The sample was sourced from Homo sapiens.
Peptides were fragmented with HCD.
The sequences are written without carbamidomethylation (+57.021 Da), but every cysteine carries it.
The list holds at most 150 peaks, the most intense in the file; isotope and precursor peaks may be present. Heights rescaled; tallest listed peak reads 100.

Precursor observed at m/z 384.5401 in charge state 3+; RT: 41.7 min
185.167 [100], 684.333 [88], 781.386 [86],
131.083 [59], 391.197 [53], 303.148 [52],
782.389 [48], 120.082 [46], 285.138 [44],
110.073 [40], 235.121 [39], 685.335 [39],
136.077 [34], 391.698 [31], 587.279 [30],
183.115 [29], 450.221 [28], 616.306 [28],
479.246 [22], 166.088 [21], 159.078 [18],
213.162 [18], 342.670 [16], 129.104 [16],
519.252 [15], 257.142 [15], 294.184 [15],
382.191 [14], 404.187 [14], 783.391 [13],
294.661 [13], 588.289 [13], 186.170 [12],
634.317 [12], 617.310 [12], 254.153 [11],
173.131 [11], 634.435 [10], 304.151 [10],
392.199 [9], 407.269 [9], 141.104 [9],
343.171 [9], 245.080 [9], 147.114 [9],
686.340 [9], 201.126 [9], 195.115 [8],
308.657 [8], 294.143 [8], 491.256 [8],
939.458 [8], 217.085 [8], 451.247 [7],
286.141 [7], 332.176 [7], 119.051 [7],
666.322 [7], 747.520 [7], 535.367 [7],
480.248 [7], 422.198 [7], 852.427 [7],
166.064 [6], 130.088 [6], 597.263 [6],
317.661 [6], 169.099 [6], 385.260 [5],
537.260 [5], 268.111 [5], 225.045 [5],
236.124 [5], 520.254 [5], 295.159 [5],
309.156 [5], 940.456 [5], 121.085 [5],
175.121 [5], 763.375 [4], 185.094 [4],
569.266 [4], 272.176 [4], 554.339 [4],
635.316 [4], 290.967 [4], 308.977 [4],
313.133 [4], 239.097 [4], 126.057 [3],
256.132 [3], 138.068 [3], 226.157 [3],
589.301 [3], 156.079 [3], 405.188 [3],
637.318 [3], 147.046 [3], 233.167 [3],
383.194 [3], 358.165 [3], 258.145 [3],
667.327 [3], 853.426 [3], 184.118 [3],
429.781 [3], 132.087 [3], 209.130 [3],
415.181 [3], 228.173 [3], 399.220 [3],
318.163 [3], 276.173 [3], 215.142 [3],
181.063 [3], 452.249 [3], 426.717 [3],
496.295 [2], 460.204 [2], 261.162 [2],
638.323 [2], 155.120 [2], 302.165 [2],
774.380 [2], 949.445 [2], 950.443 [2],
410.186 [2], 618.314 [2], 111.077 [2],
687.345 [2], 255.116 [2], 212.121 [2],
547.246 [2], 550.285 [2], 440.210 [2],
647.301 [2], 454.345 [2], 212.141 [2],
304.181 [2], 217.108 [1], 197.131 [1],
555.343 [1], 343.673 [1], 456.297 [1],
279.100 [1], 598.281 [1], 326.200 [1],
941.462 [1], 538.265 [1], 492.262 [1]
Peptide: VLSAPPHFHF
Conf.: 0.99
Not ruled out: none found
Calculated monoisotopic mass: 1150.5924 Da
Precursor error: +5.3 ppm
Explained intensity: 72%
Observed mass: 1150.598 Da
Order not fixed by the main ion series: V1-L2
Assigned peaks:
- 110.073: Imm-H
- 111.077: Imm-H isotope
- 120.082: Imm-F
- 121.085: Imm-F isotope
- 131.083: SA-CO internal
- 132.087: SA-CO internal isotope
- 141.104: AP-CO internal
- 159.078: SA internal
- 166.088: y1+
- 169.099: AP internal
- 173.131: LS-CO internal
- 183.115: LS-H2O internal
- 184.118: LS-H2O internal isotope
- 185.167: a2+
- 186.170: a2+ isotope
- 195.115: PP internal
- 201.126: LS internal
- 213.162: b2+
- 235.121: PH internal
- 236.124: PH internal isotope
- 256.132: SAP internal
- 285.138: y2-H2O+
- 286.141: y2-H2O+ isotope
- 294.143: y4++
- 303.148: y2+
- 304.151: y2+ isotope
- 332.176: PPH internal
- 342.670: y5++
- 343.171: y5++ isotope
- 343.673: y5++ 2nd isotope
- 382.191: PHF internal
- 383.194: PHF internal isotope
- 391.197: y6++
- 391.698: y6++ isotope
- 392.199: y6++ 2nd isotope
- 422.198: HFH internal
- 426.717: y7++
- 450.221: y3+
- 479.246: PPHF internal
- 480.248: PPHF internal isotope
- 519.252: PHFH internal
- 520.254: PHFH internal isotope
- 569.266: y4-H2O+
- 587.279: y4+
- 616.306: PPHFH internal
- 617.310: PPHFH internal isotope
- 618.314: PPHFH internal 2nd isotope
- 684.333: y5+
- 685.335: y5+ isotope
- 686.340: y5+ 2nd isotope
- 687.345: y5+ 3rd isotope
- 781.386: y6+
- 782.389: y6+ isotope
- 783.391: y6+ 2nd isotope
- 852.427: y7+
- 853.426: y7+ isotope
- 939.458: y8+
- 940.456: y8+ isotope
- 941.462: y8+ 2nd isotope